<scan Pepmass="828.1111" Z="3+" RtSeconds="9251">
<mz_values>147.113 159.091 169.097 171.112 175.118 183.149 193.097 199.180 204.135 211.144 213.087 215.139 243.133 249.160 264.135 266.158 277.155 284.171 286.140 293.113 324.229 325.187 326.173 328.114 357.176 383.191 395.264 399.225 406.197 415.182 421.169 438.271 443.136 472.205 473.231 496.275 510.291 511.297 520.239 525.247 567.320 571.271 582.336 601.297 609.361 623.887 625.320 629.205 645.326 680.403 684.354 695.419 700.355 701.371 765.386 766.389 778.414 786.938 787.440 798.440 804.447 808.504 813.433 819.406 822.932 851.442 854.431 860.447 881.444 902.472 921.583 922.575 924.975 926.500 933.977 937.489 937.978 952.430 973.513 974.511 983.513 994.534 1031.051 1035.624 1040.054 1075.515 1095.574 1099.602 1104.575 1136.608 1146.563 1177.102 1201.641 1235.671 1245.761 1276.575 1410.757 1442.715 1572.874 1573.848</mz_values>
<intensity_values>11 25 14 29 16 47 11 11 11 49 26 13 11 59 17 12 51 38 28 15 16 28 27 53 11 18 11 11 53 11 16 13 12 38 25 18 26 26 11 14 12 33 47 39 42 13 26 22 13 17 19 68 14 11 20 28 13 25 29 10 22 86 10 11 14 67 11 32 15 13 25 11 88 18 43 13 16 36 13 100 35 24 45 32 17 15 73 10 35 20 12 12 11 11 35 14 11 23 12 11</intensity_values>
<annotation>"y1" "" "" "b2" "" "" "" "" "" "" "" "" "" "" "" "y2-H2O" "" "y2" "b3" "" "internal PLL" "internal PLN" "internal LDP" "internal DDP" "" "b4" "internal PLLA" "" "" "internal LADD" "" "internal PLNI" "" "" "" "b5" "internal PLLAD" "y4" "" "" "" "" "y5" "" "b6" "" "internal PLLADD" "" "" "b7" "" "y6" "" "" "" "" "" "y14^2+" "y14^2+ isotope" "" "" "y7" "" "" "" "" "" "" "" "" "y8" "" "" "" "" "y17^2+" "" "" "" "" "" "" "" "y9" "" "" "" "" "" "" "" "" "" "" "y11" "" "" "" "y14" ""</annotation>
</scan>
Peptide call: GLDPLLADDPDDPLNIIIANIHK (confidence 99%)
Modifications: none
Calculated mass: 2481.3115 Da
Error: -0.0 ppm
Matched intensity: 32%
Termini: one end was not made by the enzyme
Order taken from the database: G1-L2, P10-D12, P13-L14, N20-I21

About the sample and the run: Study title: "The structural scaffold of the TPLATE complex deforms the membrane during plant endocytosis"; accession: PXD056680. The biological source of the sample is Arabidopsis thaliana. The digest was prepared with trypsin.